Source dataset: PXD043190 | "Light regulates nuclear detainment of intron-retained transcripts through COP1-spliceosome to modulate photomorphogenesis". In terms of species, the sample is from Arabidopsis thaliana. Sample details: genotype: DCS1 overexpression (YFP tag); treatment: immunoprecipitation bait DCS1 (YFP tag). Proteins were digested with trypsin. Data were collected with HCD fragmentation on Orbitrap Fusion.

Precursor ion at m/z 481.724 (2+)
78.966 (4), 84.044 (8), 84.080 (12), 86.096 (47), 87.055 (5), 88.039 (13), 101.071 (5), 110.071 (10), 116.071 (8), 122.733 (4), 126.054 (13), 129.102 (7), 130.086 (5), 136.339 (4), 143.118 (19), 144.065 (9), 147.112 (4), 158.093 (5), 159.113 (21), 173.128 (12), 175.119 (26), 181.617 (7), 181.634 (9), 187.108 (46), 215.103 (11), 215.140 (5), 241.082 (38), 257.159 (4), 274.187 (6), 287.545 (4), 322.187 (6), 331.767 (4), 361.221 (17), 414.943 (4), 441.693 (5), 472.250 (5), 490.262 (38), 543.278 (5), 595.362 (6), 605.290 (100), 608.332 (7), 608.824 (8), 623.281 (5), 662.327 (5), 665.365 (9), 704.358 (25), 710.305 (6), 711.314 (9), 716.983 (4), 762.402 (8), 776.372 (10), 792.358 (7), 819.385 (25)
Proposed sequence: (ac)-TDVDESVR
Conf.: firm
Also possible: none
PTMs: acetylation on the N-terminus
Chemical formula: C38H63N11O18
Theoretical neutral mass: 961.4353 Da
Cleavages seen: 7 of 7
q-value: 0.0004
Measured neutral mass: 961.433 Da
Order not shown by the fragments: none
Peak annotations: 84.044 imm. E-H2O | 88.039 imm. D | 116.071 a1+ | 144.065 b1+ | 158.093 y1-NH3+ | 159.113 internal SV-CO | 175.119 y1+ | 187.108 internal SV | 215.103 internal DV | 241.082 b2-H2O+ | 257.159 y2-NH3+ | 274.187 y2+ | 361.221 y3+ | 472.250 y4-H2O+ | 490.262 y4+ | 605.290 y5+ | 704.358 y6+ | 819.385 y7+